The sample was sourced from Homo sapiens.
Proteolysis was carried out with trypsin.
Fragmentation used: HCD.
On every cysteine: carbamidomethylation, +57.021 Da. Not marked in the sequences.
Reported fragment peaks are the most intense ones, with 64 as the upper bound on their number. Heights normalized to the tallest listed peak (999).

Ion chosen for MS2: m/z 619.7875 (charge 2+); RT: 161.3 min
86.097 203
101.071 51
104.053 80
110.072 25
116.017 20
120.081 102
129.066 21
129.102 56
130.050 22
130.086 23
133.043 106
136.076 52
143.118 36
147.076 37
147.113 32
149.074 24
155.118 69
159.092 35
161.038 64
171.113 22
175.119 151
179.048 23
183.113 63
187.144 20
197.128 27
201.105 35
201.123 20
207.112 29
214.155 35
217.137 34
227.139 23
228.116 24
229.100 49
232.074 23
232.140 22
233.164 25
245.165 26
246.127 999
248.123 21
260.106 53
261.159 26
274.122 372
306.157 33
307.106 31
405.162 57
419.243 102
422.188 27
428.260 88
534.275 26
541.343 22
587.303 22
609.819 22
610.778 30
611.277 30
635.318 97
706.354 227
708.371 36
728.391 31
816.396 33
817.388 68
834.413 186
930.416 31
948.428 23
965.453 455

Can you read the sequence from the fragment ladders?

The precursor, m/z 619.7875 with charge state 2+, has neutral mass 1237.560 Da.

For the y series, read from the C-terminus and start from water plus a proton (19.018):
y1 175.119: +156.101 = R
y2 306.157: +131.038 = M
y3 419.243: +113.086 = L/I
y4 534.275: +115.032 = D
y5 635.318: +101.043 = T
y6 706.354: +71.036 = A
y7 834.413: +128.059 = Q
y8 965.453: +131.040 = M
The whole peptide (MH+) lies 273.11 above the last y ion, matching a gap consistent with C(+57.02) + L/I, or S + W

With a proton (1.007) as the starting point, the b ladder from the N-terminus reads:
b2 274.122: +273.115 = a gap consistent with C(+57.02) + L/I, or S + W
b3 405.162: +131.040 = M

The steps fix <gap 273.115>MQATDLMR, where a mass stands for residues that they leave open. Mass does not tell L from I, so L stands for either.

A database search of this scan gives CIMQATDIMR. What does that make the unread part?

C[+57.0215]I accounts for the 273.115 gap (calc. 273.115).
Total: 1237.562 Da calculated, 1237.560 Da from the precursor.

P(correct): 0.99
Explained peaks: 86.10 L/I immonium, 101.07 Q immonium, 104.05 M immonium, 133.04 a1, 175.12 y1, 246.13 a2, 260.11 internal MQ, 274.12 b2, 306.16 y2, 405.16 b3, 419.24 y3, 534.28 y4, 610.78 prec-H2O++, 611.28 prec-NH3++, 635.32 y5, 706.35 y6, 816.40 y7-H2O, 817.39 y7-NH3, 834.41 y7, 948.43 y8-NH3, 965.45 y8